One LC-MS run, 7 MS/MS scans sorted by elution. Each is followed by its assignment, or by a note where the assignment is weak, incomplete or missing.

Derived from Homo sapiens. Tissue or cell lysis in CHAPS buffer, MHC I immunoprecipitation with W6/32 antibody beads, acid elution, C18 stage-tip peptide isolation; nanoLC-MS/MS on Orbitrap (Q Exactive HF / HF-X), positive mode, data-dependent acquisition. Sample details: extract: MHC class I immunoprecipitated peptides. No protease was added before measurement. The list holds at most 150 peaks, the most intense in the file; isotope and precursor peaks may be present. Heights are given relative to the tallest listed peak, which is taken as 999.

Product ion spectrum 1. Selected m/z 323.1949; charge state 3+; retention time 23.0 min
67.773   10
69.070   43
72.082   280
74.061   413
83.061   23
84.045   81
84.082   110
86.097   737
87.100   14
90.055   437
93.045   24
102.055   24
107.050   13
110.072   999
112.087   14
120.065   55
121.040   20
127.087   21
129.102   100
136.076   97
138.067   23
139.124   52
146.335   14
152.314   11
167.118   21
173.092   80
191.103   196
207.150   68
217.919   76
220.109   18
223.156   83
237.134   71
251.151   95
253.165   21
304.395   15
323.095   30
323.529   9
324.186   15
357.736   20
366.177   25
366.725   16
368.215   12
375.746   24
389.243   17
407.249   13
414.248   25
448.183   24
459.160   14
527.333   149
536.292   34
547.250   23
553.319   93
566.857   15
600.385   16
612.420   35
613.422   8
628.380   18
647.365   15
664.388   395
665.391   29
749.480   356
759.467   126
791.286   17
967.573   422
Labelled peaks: y1 +A = 90.055, y2 +T = 191.103, b2 +HL = 251.151, b3 +R = 407.249, b4 +E = 536.292, b5 +K = 664.388, b6 2+ +I = 389.243, y2-H2O = 173.092, b5-NH3 = 647.365, b6-H2O = 759.467, a2 = 223.156, prec = 967.573, int(REK) = 414.248, int(LREK) = 527.333, immonium T = 74.061, immonium E-H2O = 84.045, immonium K-NH3 = 84.082, immonium L/I = 86.097, immonium E = 102.055, immonium H = 110.072, immonium R-NH3 = 112.087, immonium L/I iso1 = 87.100, b5 iso1 = 665.391
Candidate: HLREKITA (confidence 0.98)

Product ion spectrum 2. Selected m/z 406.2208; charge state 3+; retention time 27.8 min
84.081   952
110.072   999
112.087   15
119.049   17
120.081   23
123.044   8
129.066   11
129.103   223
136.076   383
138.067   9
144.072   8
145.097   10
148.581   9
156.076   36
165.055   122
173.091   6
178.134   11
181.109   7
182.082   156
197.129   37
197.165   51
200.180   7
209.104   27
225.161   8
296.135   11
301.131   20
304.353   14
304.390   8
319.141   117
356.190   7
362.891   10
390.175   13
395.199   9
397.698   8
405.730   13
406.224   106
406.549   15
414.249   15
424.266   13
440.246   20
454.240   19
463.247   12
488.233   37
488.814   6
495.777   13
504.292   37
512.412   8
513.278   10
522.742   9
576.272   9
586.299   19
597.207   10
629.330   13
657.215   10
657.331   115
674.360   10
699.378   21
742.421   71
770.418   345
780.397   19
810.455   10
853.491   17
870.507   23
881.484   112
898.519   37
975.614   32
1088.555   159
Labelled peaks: y1 +Y = 182.082, y2 +H = 319.141, y3 +A = 390.175, y5 +SV = 576.272, y8 2+ +NER = 488.233, y9 +L = 1088.555, b7 2+ = 414.249, b8 +A = 898.519, y2-H2O = 301.131, b2-NH3 = 225.161, b6-NH3 2+ = 356.190, b7-NH3 = 810.455, b8-NH3 = 881.484, prec 3+ = 406.224, int(AH-CO) = 181.109, int(AH) = 209.104, int(LNER) = 513.278, immonium K-NH3 = 84.081, immonium H = 110.072, immonium R-NH3 = 112.087, immonium Y = 136.076
Candidate: KLNERSVAHY (confidence 0.95)

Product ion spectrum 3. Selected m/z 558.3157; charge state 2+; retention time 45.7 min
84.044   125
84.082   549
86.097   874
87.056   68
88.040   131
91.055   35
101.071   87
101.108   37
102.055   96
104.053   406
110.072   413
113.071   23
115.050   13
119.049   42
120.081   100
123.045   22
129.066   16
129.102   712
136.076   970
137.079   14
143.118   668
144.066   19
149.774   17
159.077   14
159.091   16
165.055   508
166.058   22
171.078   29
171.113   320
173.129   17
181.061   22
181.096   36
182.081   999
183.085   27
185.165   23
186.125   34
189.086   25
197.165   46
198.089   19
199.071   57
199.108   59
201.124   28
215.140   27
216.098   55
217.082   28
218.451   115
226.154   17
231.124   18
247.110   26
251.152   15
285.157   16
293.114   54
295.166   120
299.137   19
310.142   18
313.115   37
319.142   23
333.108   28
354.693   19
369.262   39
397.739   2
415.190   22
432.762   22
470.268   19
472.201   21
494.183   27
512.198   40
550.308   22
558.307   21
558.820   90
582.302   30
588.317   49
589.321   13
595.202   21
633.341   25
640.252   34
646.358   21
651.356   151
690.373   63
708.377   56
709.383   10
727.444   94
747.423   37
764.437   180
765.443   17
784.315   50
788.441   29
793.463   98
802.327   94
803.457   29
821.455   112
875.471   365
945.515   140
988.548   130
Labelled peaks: y1 +Y = 182.081, y2 +L = 295.166, y5 +HTL = 646.358, y8 +NGK = 945.515, b2 +AV = 171.113, b3 +N = 285.157, b5 +GK = 470.268, b7 +HT = 708.377, b7 2+ = 354.693, b8 +L = 821.455, b7-H2O = 690.373, b8-H2O = 803.457, a2 = 143.118, a8 = 793.463, int(GK) = 186.125, int(TL) = 215.140, immonium K-NH3 = 84.082, immonium L/I = 86.097, immonium N = 87.056, immonium K = 101.108, immonium H = 110.072, immonium Y = 136.076, immonium Y iso1 = 137.079, y1 iso1 = 183.085, b7 iso1 = 709.383
Candidate: AVNGKHTLLY (confidence 0.80)

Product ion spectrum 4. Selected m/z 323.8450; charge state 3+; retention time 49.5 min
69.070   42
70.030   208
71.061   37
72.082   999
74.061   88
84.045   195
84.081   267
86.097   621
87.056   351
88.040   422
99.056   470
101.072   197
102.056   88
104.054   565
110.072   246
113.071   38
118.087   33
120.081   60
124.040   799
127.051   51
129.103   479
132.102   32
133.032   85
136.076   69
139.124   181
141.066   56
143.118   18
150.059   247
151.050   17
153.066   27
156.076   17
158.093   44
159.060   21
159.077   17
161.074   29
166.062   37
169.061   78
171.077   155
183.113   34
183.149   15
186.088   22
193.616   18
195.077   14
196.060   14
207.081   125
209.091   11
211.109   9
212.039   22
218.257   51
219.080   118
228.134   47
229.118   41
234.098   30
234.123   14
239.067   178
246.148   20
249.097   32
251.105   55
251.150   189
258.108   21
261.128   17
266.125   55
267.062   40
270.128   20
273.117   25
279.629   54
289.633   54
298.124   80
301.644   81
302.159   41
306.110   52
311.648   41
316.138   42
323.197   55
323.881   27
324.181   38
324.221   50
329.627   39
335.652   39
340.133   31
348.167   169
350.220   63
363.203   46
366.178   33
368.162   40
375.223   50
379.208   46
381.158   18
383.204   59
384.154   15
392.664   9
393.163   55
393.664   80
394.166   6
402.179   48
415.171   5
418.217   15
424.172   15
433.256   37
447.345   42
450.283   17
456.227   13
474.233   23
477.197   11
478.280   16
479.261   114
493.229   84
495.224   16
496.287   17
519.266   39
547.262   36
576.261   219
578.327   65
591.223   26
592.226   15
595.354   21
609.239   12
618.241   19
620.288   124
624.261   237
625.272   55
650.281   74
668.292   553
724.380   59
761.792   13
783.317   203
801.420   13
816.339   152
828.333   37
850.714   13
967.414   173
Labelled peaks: y1 +V = 118.087, y2 +Q = 246.148, y3 +H = 383.204, y4 +L = 496.287, y5 +V = 595.354, b4 = 474.233, b6 +LH = 724.380, y2-H2O = 228.134, y2-NH3 = 229.118, y3-NH3 = 366.178, y4-H2O = 478.280, y4-NH3 = 479.261, y5-NH3 = 578.327, b4-H2O = 456.227, b7-NH3 2+ = 418.217, a1 = 88.040, a2 = 219.080, int(VLH) = 350.220, int(LHQ) = 379.208, immonium V = 72.082, immonium Q-NH3 = 84.045, immonium K-NH3 = 84.081, immonium L/I = 86.097, immonium Q = 101.072, immonium M = 104.054, immonium H = 110.072
Candidate: DMKVLHQV (confidence 0.95)

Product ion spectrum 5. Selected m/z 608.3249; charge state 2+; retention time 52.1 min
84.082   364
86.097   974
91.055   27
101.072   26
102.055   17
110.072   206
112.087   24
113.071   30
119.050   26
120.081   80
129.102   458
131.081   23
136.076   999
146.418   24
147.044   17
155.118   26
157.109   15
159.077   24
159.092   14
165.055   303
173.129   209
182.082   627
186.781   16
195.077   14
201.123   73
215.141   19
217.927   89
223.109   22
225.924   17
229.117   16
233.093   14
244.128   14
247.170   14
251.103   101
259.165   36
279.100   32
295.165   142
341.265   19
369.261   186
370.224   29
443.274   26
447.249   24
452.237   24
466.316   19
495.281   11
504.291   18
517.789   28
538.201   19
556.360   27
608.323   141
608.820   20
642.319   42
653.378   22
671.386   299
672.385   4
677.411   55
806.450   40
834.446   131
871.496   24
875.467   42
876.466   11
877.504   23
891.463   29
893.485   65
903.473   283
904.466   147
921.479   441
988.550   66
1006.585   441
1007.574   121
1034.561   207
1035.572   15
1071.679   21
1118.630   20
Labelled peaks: y1 +Y = 182.082, y2 +L = 295.165, b2 +GT = 159.077, b4 +KR = 443.274, b5 +I = 556.360, b6 +D = 671.386, b7 +Y = 834.446, b8 +S = 921.479, b9 +L = 1034.561, b9 2+ = 517.789, b6-H2O = 653.378, b8-H2O = 903.473, b8-H2O 2+ = 452.237, a2 = 131.081, a7 = 806.450, a8 = 893.485, prec 2+ = 608.323, int(SL-CO) = 173.129, int(SL) = 201.123, int(YS-CO) = 223.109, int(ID) = 229.117, int(YS-H2O) = 233.093, int(YS) = 251.103, int(DY) = 279.100, immonium K-NH3 = 84.082, immonium L/I = 86.097, immonium R-NH3 = 112.087, immonium Y = 136.076, prec 2+ iso1 = 608.820, b6 iso1 = 672.385, b9 iso1 = 1035.572
Candidate: GTKRIDYSLY (confidence 0.98)

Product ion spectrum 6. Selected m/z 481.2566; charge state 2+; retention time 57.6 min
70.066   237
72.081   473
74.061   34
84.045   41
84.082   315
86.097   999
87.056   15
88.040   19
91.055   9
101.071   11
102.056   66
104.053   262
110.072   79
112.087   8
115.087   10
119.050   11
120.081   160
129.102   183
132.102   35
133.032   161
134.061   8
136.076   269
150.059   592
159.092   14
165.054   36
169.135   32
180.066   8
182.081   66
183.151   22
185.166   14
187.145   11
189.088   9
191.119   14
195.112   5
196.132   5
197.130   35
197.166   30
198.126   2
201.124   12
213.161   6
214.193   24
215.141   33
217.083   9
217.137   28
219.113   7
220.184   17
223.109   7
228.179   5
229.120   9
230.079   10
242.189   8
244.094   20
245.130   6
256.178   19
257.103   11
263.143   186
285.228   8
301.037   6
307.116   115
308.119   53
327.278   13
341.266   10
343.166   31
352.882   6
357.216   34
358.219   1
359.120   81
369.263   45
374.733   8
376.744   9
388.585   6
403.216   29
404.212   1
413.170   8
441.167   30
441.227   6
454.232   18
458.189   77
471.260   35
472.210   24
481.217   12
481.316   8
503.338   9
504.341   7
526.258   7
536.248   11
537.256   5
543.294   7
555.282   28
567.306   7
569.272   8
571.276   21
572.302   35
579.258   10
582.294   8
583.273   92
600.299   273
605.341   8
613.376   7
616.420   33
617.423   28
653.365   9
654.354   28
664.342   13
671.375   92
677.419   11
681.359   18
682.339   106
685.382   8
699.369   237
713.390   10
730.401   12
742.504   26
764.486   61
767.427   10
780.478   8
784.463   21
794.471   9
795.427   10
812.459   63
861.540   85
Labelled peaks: y1 +M = 150.059, y2 +L = 263.143, b2 +KI = 242.189, b3 +D = 357.216, b4 +N = 471.260, b5 +E = 600.299, b6 +V = 699.369, b7 +L = 812.459, b4-NH3 = 454.232, b5-H2O = 582.294, b5-NH3 = 583.273, b6-H2O = 681.359, b6-NH3 = 682.339, b7-NH3 = 795.427, a2 = 214.193, a5 = 572.302, a6 = 671.375, a7 = 784.463, int(VL-CO) = 185.166, int(ID-CO) = 201.124, int(VL) = 213.161, int(ID) = 229.120, int(DN) = 230.079, int(NE) = 244.094, int(DNE) = 359.120, int(DNEV) = 458.189, immonium V = 72.081, immonium E-H2O = 84.045, immonium K-NH3 = 84.082, immonium L/I = 86.097, immonium N = 87.056, immonium D = 88.040, immonium E = 102.056, immonium M = 104.053, b3 iso1 = 358.219
Candidate: KIDNEVLM (confidence 0.85)

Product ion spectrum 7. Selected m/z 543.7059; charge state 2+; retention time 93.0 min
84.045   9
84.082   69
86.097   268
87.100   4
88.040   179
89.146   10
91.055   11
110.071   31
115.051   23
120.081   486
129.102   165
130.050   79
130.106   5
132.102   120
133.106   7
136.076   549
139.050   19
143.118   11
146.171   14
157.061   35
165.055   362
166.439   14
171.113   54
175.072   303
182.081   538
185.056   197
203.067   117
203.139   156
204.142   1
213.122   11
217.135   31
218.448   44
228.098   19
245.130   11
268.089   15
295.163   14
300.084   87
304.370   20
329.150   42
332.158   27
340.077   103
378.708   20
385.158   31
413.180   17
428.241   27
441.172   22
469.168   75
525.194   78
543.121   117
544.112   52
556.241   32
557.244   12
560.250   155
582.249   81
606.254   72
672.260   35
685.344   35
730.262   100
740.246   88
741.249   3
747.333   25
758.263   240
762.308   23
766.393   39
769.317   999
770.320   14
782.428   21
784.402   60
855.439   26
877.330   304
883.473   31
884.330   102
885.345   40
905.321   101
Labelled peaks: no assignments
Candidate: no peptide assigned